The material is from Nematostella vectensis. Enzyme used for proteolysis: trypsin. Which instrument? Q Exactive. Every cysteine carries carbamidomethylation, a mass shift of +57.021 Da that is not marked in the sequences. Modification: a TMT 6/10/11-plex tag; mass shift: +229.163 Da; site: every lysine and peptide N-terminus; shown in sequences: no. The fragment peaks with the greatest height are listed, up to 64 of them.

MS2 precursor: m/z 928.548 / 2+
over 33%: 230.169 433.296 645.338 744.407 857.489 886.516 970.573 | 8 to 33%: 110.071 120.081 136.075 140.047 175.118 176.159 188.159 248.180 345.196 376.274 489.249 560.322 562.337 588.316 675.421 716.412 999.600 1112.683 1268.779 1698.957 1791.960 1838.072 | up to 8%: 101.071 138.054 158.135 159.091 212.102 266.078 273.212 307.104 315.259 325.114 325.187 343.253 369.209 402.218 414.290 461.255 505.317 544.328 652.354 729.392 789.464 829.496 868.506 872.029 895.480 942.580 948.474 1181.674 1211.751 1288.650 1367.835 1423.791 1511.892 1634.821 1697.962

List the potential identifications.
DGSVGVLLPNLEGK
Assignment confidence: 99%

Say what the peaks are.
int. PN (212.102), tag ion (230.169), int. LPN (325.187), b1 (345.196), y1 (376.274), b2 (402.218), y2 (433.296), a3 (461.255), b3 (489.249), y3-H2O (544.328), a4 (560.322), y3 (562.337), b4 (588.316), b5 (645.338), y4 (675.421), a6 (716.412), b6 (744.407), y5 (789.464), a7 (829.496), b7 (857.489), y6-H2O (868.506), y6 (886.516), a8 (942.580), b8 (970.573), y7 (999.600), y8 (1112.683), b10 (1181.674), y9 (1211.751), y10 (1268.779), y11 (1367.835), b12 (1423.791), y13 (1511.892)

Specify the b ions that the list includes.
b1, b2, b3, b4, b5, b6, b7, b8, b10 and b12.

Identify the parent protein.
Luciferin 4-monooxygenase (NEMVEDRAFT_v1g194945, A7SZA8), residues 385 to 398 (other genes whose proteins hold it: 2).